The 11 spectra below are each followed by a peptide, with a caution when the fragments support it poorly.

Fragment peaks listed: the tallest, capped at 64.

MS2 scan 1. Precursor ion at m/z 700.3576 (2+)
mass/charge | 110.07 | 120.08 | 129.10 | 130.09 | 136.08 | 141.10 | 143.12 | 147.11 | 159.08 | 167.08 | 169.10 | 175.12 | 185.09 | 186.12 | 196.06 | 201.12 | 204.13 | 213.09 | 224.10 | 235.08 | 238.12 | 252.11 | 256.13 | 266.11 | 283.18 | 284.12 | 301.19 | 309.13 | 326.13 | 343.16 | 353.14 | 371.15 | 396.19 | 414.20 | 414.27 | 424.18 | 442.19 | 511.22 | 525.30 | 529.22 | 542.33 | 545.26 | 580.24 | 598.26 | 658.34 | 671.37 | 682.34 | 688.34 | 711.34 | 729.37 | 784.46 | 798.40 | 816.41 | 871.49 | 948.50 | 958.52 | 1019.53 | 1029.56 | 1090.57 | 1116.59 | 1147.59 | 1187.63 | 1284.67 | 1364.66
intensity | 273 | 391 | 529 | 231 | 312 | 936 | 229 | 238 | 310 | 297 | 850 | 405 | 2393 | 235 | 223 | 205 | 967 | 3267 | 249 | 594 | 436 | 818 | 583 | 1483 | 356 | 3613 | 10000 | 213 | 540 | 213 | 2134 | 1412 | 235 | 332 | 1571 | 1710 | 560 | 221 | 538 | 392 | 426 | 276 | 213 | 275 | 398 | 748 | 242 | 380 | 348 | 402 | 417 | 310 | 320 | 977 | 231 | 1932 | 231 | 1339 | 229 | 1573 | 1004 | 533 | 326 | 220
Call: not identified

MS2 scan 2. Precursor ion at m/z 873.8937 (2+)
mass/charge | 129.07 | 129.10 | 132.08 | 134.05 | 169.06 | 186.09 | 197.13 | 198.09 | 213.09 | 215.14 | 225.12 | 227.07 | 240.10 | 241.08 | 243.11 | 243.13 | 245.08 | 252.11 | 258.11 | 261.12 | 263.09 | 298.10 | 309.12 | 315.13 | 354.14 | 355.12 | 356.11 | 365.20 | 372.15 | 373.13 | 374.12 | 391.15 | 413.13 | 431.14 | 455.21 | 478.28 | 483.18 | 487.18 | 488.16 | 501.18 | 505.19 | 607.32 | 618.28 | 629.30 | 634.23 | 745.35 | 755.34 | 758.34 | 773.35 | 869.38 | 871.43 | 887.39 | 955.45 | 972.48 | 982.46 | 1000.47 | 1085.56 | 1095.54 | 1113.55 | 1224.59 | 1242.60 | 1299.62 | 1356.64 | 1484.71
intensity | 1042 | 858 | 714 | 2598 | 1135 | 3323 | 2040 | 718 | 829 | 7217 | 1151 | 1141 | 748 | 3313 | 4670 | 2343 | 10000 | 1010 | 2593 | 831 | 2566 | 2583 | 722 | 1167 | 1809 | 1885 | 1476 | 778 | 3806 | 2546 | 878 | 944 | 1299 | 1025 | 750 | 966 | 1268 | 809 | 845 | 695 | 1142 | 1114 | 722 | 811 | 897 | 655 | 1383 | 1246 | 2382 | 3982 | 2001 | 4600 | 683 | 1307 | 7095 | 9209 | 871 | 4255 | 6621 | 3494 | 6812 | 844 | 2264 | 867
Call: EIETYHNLLEGGQED [0.99]
Labelled peaks:
y1: 134.05
GQ internal: 186.09
a2: 215.14
b2-H2O: 225.12
QE-H2O internal: 240.10
GGQ internal: 243.11
b2: 243.13
y2-H2O: 245.08
HN internal: 252.11
QE internal: 258.11
y2: 263.09
GQE internal: 315.13
HNL internal: 365.20
EGGQ internal: 372.15
y3-H2O: 373.13
y3-NH3: 374.12
y3: 391.15
y4-NH3: 431.14
b4-H2O: 455.21
HNLL internal: 478.28
y5-H2O: 487.18
y5-NH3: 488.16
y5: 505.19
b5-H2O: 618.28
y6: 634.23
a6: 745.35
b6-H2O: 755.34
b6: 773.35
b7-H2O: 869.38
b7: 887.39
a8: 972.48
b8-H2O: 982.46
b8: 1000.47
a9: 1085.56
b9-H2O: 1095.54
b9: 1113.55
b10-H2O: 1224.59
b10: 1242.60
b11: 1299.62
b12: 1356.64
b13: 1484.71

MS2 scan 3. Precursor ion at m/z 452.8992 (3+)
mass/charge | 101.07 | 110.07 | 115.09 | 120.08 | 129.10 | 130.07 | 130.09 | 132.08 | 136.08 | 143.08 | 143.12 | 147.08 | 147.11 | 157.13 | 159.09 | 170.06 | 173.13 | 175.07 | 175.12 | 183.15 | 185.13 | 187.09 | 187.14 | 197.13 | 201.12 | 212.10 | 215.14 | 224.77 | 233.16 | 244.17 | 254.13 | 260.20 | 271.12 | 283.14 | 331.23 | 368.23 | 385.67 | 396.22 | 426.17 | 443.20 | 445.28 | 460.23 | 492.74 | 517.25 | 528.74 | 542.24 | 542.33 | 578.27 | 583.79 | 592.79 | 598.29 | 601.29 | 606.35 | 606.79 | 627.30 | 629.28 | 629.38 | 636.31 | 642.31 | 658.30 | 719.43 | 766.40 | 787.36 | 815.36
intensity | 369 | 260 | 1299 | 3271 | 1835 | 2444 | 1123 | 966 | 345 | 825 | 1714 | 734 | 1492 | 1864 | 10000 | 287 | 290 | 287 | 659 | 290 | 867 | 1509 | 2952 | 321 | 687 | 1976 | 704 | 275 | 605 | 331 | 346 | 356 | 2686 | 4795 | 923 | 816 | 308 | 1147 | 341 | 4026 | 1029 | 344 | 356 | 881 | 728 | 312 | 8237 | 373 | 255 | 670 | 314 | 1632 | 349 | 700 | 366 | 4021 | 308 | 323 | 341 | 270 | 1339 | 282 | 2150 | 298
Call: (+57.02)-NRDWWPNALK [0.45] or NRD(+57.02)WWPNALK [0.25]
Too few site-determining ions to place the modification firmly.
Labelled peaks, taking the likeliest candidate:
y1-H2O: 129.10
y1-NH3: 130.09
y1: 147.11
imm(W): 159.09
y2: 260.20
PNA internal: 283.14
y3: 331.23
PNAL internal: 396.22
b3-NH3: 426.17
b3: 443.20
y4: 445.28
y5: 542.33
a4: 601.29
b4: 629.28
a5: 787.36
b5: 815.36

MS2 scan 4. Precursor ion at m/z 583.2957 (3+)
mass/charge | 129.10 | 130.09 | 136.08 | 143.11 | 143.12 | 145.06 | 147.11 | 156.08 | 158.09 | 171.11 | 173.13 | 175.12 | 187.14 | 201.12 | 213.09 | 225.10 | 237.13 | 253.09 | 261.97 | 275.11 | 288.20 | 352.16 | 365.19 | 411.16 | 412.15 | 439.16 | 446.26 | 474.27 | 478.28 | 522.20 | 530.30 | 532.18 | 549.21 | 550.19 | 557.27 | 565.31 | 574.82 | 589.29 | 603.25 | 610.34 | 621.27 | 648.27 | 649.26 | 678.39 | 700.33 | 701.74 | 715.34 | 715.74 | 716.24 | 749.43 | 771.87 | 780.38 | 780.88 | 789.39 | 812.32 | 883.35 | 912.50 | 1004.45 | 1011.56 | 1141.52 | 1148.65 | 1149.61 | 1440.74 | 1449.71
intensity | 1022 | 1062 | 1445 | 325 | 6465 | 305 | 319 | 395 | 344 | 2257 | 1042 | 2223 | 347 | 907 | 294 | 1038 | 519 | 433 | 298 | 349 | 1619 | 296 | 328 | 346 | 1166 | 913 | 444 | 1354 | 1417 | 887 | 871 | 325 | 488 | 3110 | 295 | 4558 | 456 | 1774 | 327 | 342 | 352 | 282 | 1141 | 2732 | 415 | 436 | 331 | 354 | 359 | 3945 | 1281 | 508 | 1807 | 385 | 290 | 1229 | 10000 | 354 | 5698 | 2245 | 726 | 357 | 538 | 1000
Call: AVQGEN(+0.98)HVYALSGFVR [0.90]
Labelled peaks:
imm(Y): 136.08
a2: 143.12
SG internal: 145.06
y1-NH3: 158.09
b2: 171.11
LS-CO internal: 173.13
y1: 175.12
LS internal: 201.12
N(+0.98)H-CO internal: 225.10
HV internal: 237.13
N(+0.98)H internal: 253.09
N(+0.98)HV internal: 352.16
GEN(+0.98)H internal: 439.16
y4: 478.28
y5: 565.31
y10²⁺: 574.82
y6: 678.39
y7: 749.43
y14-H2O²⁺: 780.38
y14-NH3²⁺: 780.88
y14²⁺: 789.39
y8: 912.50
y9: 1011.56
y13: 1449.71

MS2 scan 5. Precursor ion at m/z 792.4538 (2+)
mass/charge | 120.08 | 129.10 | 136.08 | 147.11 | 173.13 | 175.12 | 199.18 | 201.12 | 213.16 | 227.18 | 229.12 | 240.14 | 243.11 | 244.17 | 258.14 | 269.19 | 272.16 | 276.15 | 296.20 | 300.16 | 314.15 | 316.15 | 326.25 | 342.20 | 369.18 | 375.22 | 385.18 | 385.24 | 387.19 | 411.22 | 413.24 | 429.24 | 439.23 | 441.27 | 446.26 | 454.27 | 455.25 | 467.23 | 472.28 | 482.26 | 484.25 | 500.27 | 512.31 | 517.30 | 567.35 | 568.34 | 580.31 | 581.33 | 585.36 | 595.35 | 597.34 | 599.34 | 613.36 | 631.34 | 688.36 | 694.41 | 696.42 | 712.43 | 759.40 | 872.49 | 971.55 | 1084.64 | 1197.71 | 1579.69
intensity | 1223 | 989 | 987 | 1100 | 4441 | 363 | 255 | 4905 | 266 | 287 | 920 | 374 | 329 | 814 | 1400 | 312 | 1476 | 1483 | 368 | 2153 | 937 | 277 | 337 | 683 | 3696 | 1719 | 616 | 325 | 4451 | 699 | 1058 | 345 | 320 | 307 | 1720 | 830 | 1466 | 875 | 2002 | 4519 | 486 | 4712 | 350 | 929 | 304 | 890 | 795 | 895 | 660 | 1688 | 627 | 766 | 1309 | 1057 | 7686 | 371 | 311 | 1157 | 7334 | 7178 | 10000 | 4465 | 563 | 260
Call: SLADLIVLAGNAAVEK [0.99]
Labelled peaks:
y1-H2O: 129.10
y1: 147.11
a2: 173.13
LI-CO internal: 199.18
b2: 201.12
IV internal: 213.16
LI internal: 227.18
DL internal: 229.12
AGN internal: 243.11
a3: 244.17
y2-H2O: 258.14
b3: 272.16
y2: 276.15
LAD internal: 300.16
AGNA internal: 314.15
LIV internal: 326.25
DLI internal: 342.20
b4-H2O: 369.18
y3: 375.22
b4: 387.19
LADL internal: 413.24
y4-NH3: 429.24
DLIV internal: 441.27
y4: 446.26
a5: 472.28
b5-H2O: 482.26
b5: 500.27
y5: 517.30
a6: 585.36
b6-H2O: 595.35
b6: 613.36
y6: 631.34
y7: 688.36
b7-H2O: 694.41
b7: 712.43
y8: 759.40
y9: 872.49
y10: 971.55
y11: 1084.64
y12: 1197.71

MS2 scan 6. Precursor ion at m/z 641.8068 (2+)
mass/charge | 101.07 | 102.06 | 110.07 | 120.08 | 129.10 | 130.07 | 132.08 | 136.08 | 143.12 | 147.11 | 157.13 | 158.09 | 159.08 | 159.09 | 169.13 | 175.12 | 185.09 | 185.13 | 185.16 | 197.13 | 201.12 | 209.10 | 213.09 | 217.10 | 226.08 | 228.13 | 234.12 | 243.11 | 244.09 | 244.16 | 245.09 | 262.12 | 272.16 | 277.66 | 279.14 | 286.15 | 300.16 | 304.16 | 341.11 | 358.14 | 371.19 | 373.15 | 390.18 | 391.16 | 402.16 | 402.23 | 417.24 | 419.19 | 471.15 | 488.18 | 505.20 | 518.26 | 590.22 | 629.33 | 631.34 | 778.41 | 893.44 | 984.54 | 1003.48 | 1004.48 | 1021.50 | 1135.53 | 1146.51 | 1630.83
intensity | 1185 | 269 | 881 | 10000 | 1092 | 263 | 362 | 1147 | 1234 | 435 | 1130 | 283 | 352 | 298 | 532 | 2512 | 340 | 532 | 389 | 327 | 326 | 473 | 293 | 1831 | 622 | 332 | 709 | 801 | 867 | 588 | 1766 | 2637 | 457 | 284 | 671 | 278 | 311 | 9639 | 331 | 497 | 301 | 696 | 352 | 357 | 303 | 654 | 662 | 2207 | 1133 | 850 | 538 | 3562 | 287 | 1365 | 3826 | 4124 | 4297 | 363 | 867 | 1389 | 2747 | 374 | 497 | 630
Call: FNQDFIVDER [0.99]
Labelled peaks:
imm(Q): 101.07
imm(E): 102.06
imm(F): 120.08
y1-NH3: 158.09
y1: 175.12
a2: 234.12
NQ internal: 243.11
QD internal: 244.09
b2-NH3: 245.09
b2: 262.12
y2-H2O: 286.15
y2: 304.16
NQD internal: 358.14
b3-NH3: 373.15
b3: 390.18
QDF internal: 391.16
y3-NH3: 402.16
y3: 419.19
b4-NH3: 488.18
b4: 505.20
y4: 518.26
y5: 631.34
y6: 778.41
y7: 893.44
y8-H2O: 1003.48
y8-NH3: 1004.48
y8: 1021.50

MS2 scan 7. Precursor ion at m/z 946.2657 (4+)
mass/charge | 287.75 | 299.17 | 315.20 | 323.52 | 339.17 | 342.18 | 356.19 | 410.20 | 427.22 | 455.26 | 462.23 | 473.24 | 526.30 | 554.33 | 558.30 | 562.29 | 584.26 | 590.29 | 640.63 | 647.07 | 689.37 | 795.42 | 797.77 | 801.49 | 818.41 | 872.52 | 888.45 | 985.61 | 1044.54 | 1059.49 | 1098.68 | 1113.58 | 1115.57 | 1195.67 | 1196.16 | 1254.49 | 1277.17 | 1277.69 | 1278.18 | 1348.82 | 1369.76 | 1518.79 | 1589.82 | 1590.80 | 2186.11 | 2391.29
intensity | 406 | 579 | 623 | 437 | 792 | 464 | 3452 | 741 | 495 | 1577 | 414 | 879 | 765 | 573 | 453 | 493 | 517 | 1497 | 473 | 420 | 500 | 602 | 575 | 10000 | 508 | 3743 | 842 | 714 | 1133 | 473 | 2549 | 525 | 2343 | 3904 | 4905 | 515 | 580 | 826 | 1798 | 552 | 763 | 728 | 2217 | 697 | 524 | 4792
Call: VQQVAYQAGVALYPGGGTVDGTKGDHILIAPPFIVTK via the M+1 peak [0.90]
Labelled peaks:
QVA internal: 299.17
b3-NH3: 339.17
PPF internal: 342.18
b3: 356.19
b4: 455.26
QVAY internal: 462.23
b5: 526.30
PPFIV internal: 554.33
b6: 689.37
y7: 801.49
y8: 872.52
b8: 888.45
y9: 985.61
b10: 1044.54
y10: 1098.68
b11: 1115.57
y24²⁺: 1195.67
y25²⁺: 1277.17
y12: 1348.82

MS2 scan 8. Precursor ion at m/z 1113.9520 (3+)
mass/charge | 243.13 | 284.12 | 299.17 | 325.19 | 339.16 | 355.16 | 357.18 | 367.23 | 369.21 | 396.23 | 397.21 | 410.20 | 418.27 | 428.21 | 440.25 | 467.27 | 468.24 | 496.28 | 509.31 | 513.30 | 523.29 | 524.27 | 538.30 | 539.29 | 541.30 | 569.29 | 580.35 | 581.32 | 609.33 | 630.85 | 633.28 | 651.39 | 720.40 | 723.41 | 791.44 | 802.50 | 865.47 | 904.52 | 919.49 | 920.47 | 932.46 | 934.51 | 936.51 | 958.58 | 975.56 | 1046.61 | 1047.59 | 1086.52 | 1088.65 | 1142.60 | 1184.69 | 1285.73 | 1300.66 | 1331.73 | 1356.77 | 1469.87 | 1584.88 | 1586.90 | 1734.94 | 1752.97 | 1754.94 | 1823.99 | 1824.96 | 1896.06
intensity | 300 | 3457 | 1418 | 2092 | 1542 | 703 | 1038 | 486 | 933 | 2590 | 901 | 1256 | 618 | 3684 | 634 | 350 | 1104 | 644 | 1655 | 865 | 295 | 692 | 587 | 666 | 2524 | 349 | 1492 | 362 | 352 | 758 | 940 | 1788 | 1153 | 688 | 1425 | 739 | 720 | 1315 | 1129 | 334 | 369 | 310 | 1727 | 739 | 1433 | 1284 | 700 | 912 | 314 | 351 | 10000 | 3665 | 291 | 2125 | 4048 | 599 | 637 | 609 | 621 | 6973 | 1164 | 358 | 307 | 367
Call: ELNALPNLAPGAVAIAAPADIATPEGVASLLATVK via the M+1 peak [0.90]
Labelled peaks:
b2: 243.13
PAD internal: 284.12
LNA internal: 299.17
LPN internal: 325.19
b3-H2O: 339.16
APAD internal: 355.16
b3: 357.18
NALP internal: 396.23
PADI internal: 397.21
b4-H2O: 410.20
y4: 418.27
b4: 428.21
PADIA internal: 468.24
PGAVAI internal: 509.31
a5: 513.30
b5-H2O: 523.29
b5-NH3: 524.27
b5: 541.30
PADIAT internal: 569.29
y8: 802.50
b8: 865.47
b9-NH3: 919.49
b9: 936.51
y10: 958.58
y12: 1184.69
y13: 1285.73
b14: 1331.73
y14: 1356.77
y15: 1469.87
y16: 1584.88
b17: 1586.90
y18-H2O: 1734.94
y18: 1752.97
y19: 1823.99

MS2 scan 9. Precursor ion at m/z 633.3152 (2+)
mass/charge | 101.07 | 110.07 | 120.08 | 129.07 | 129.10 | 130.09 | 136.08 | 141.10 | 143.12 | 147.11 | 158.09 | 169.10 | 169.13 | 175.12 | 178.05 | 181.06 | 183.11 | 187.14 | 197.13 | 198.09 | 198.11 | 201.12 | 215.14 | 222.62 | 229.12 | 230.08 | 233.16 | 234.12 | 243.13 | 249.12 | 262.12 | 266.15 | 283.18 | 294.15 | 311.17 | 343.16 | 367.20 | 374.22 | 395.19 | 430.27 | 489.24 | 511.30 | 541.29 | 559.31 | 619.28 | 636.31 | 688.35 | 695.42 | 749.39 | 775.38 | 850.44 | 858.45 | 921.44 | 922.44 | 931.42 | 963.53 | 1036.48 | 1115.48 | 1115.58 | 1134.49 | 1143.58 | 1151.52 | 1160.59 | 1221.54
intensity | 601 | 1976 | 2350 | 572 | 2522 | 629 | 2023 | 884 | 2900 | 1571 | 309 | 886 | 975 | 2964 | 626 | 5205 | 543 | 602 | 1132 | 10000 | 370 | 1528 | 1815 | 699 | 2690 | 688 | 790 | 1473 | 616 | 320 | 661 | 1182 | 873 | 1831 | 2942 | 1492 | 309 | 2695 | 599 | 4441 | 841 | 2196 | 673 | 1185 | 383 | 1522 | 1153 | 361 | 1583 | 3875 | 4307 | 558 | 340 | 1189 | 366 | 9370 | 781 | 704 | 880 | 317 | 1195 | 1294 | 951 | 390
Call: IDNFSEEPSVK via the M+1 peak [0.90]
Labelled peaks:
imm(F): 120.08
y1-H2O: 129.10
y1-NH3: 130.09
y1: 147.11
a2: 201.12
b2: 229.12
b3: 343.16
y4: 430.27
y5-H2O: 541.29
y5: 559.31
y6: 688.35
y7: 775.38
y8: 922.44
y10-NH3: 1134.49
y10: 1151.52

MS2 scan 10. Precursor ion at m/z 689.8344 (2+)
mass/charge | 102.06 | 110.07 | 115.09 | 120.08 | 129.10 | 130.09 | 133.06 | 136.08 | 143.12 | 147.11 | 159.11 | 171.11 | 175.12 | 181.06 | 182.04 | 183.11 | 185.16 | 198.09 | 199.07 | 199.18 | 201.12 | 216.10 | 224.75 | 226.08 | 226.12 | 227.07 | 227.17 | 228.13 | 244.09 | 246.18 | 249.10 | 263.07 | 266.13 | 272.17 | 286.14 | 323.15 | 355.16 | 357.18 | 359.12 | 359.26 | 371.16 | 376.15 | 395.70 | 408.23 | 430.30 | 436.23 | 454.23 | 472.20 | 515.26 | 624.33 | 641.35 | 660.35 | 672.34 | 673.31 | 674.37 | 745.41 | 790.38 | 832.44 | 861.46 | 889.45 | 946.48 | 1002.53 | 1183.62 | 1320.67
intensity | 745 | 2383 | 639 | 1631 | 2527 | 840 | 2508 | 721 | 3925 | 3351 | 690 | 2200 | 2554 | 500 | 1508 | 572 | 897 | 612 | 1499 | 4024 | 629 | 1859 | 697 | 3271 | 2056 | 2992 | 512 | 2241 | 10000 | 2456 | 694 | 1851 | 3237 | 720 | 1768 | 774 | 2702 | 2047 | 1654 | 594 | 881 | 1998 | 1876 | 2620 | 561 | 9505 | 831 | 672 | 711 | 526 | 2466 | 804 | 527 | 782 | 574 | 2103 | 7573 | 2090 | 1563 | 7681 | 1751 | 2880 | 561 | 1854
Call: GLDM(+15.99)NSAEDAIVK [0.90]
Labelled peaks:
imm(E): 102.06
y1-H2O: 129.10
y1-NH3: 130.09
a2: 143.12
y1: 147.11
b2: 171.11
y2: 246.18
b3: 286.14
y3: 359.26
y4: 430.30
y6: 674.37
y7: 745.41
y8: 832.44
y9: 946.48

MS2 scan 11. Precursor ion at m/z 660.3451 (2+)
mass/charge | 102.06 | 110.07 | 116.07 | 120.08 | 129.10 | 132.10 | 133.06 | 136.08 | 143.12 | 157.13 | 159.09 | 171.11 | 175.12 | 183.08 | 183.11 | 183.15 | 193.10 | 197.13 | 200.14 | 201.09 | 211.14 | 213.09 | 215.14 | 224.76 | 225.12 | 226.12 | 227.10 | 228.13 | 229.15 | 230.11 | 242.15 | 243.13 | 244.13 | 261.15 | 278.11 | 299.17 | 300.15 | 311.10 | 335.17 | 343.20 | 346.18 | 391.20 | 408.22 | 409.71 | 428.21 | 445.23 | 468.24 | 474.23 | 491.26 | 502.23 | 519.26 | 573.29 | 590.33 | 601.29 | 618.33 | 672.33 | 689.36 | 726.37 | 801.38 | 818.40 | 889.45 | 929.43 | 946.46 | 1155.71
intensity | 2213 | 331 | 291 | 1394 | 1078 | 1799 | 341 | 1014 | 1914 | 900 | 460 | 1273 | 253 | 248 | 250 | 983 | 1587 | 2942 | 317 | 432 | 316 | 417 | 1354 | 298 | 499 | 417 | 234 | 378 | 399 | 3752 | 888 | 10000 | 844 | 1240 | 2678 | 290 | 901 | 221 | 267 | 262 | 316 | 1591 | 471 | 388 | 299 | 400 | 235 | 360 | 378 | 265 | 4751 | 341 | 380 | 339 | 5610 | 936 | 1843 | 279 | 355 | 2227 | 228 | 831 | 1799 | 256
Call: (+57.02)-YGLQVAEAGLEL [0.70]
Labelled peaks:
imm(E): 102.06
y1: 132.10
imm(Y): 136.08
GL-CO internal: 143.12
GL internal: 171.11
AE-H2O internal: 183.08
a1: 193.10
QV-CO internal: 200.14
AE internal: 201.09
QV internal: 228.13
LQ internal: 242.15
y2-H2O: 243.13
y2-H2O iso1: 244.13
y2: 261.15
b2: 278.11
GLQ internal: 299.17
VAE internal: 300.15
b3: 391.20
a4: 491.26
b4-NH3: 502.23
b4: 519.26
a5: 590.33
b5-NH3: 601.29
b5: 618.33
b6-NH3: 672.33
b6: 689.36
b7-NH3: 801.38
b7: 818.40
b8: 889.45
b9-NH3: 929.43
b9: 946.46

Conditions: Sample origin: Verticillium dahliae JR2. The proteins underwent trypsin digestion. Spectrometer: Q Exactive HF. Note that fragments of known charge are reported as if singly charged.